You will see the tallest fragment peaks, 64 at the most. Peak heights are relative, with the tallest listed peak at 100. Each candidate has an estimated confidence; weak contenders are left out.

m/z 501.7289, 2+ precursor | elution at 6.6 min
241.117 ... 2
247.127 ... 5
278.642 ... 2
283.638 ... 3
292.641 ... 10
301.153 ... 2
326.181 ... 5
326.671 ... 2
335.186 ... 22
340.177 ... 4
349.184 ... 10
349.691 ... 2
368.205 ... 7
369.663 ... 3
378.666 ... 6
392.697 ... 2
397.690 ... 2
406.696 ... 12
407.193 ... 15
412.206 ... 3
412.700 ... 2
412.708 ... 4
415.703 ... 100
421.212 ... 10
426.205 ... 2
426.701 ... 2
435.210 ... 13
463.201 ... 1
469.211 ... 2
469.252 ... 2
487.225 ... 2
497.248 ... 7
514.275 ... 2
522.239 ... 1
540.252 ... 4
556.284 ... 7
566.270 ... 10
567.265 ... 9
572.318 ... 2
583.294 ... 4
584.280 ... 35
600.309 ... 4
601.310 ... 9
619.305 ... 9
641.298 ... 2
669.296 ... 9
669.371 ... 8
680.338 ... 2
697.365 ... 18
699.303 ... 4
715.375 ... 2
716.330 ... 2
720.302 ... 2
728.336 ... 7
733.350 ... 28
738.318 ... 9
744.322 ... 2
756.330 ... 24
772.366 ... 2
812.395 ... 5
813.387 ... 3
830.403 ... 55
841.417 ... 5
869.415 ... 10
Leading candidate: GDPNRESLD (0.99)
Modifications: none
Monoisotopic mass: 1001.4414 Da
Precursor mass error: +1.8 ppm
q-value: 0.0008
Identified fragments:
y7^2	415.70
y7	830.40
internal PNRES	584.28
y6	733.35
b7	756.33
internal PNRESL	697.37
y7-17^2	407.19
b8^2	435.21
y7-18^2	406.70
b8	869.42
y5	619.31
b7-18	738.32
b6	669.30
internal PNRE	497.25
a7	728.34
internal PNR	368.21
b7^2	378.67
a8	841.42
y2	247.13
y7-18	812.40
b5	540.25
b7-18^2	369.66
b8-18^2	426.21
y6-17	716.33
internal NRES	487.23
a6	641.30
b8-17^2	426.70
y5-18^2	301.15
y4	463.20
b5-18	522.24

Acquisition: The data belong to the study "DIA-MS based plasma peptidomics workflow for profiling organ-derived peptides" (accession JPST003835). Organism: Mus musculus. Recorded for this sample: material: pancreas; extract: endogenous peptide extract. Digestion protocol: none (no protease). Acquisition instrument: timsTOF HT.